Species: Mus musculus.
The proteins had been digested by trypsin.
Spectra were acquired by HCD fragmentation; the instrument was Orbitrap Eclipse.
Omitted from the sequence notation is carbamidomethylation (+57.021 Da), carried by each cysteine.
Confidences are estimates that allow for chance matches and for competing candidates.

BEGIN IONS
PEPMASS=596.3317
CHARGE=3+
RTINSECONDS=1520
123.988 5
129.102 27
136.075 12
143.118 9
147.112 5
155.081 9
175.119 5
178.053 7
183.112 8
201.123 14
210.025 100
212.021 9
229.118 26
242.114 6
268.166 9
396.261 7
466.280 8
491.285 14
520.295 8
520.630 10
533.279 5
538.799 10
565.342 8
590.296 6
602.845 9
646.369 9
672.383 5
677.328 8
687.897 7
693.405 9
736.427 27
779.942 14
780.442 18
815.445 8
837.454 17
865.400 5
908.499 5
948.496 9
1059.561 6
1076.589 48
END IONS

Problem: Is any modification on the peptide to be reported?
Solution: Modifications to report: none.

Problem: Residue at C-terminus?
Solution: It is lysine (K).

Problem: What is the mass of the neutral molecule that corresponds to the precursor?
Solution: 1785.973 Da, from (m/z − 1.00728) × 3.

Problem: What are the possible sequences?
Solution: IDSPGLKPASQQVYRK
Probability correct: 99%

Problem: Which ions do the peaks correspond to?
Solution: 1076.589 -> y9+, 129.102 -> y1-H2O+, 736.427 -> y13++, 229.118 -> b2+, 780.442 -> y14++ iso1, 837.454 -> y15++, 491.285 -> y13+++, 779.942 -> y14++, 201.123 -> a2+, 136.075 -> immonium Y, 538.799 -> y9++, 520.630 -> y14+++ iso1, 693.405 -> y5+, 155.081 -> internal PG, 602.845 -> y10++, 268.166 -> internal PGL, 520.295 -> y14+++, 565.342 -> y4+, 466.280 -> y3+, 396.261 -> internal PGLK, 687.897 -> y12++, 1059.561 -> y9-NH3+, 242.114 -> internal SPG, 147.112 -> y1+, 908.499 -> y7+